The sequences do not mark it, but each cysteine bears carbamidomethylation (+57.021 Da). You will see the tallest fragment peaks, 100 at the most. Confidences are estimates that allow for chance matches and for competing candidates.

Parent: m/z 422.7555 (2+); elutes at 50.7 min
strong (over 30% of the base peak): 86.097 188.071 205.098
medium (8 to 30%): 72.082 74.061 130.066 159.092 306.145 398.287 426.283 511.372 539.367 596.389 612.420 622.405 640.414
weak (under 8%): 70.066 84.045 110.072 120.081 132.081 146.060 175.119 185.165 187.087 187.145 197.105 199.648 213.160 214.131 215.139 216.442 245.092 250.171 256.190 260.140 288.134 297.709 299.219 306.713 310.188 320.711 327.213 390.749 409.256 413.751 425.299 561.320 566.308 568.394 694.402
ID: GRLVLTW
Conf.: secure
Also possible: none in contention
Modifications: none | Theoretical neutral mass: 843.4967 Da | Precursor mass error: -0.3 ppm | Backbone bonds with an ion: 5 of 6 | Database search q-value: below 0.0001 | Source protein: Zinc-binding oxidoreductase (FRAAL1683, Q0RQ40) | Residues: 303-309 | Precursor neutral mass: 843.496 Da | Stretches of unproven order: G1-R2
Fragment annotation: y1 = 205.10; imm L/I = 86.10; b5 = 539.37; imm W = 159.09; b4 = 426.28; a5 = 511.37; y2 = 306.15; imm V = 72.08; b6 = 640.41; imm T = 74.06; a6 = 612.42; b6-H2O = 622.41; a4 = 398.29; parent-H2O(2+) = 413.75; internal LV-CO = 185.17; b2 = 214.13; b3-NH3 = 310.19; b3 = 327.21; y2-H2O = 288.13; b2-NH3 = 197.11; y1-H2O = 187.09; internal LT = 215.14; internal LV = 213.16; b6(2+) = 320.71; b4-NH3 = 409.26; internal LT-CO = 187.15; a3 = 299.22

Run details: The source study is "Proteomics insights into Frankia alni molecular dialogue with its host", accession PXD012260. Sample organism: Frankia alni ACN14a. The sample: strain: ACN14a. Proteins were subjected to digestion with trypsin. Instrument = Q Exactive.